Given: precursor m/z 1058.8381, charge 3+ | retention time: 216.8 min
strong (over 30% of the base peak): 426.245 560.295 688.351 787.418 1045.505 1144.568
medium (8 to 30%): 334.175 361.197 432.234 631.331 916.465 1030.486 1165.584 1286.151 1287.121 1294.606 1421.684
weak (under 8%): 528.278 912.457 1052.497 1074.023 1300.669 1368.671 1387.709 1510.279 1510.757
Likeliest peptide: GLYPPPPGASPYMGLEC(cam)SGVVEEVGAGAAWR
Probability: 0.90
Calculated mass: 3173.4950 Da
Matched intensity: 68%
Protein match: Alcohol dehydrogenase, zinc-containing (PP_1720, Q88M54)
Organism: Pseudomonas putida
Measured neutral mass: 3173.492 Da
Order not shown by the fragments: G1-Y3, P6-C17, G19-V20, G27-A28, W30-R31
Identified fragments: 334.175 b3, 361.197 y2, 432.234 y3, 528.278 b5, 560.295 y5, 631.331 y6, 688.351 y7, 787.418 y8, 916.465 y9, 1045.505 y10, 1144.568 y11, 1300.669 y13, 1387.709 y14

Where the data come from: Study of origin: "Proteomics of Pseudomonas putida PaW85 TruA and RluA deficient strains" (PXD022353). The sample analysed here came from Pseudomonas putida KT2440. The sample: strain: PaW85 (KT2440 isogenic); material: whole cells; genotype: truA deletion; medium: M9 glucose + casamino acids; time: mid-log phase. The proteins underwent trypsin digestion. Which instrument? LTQ Orbitrap XL.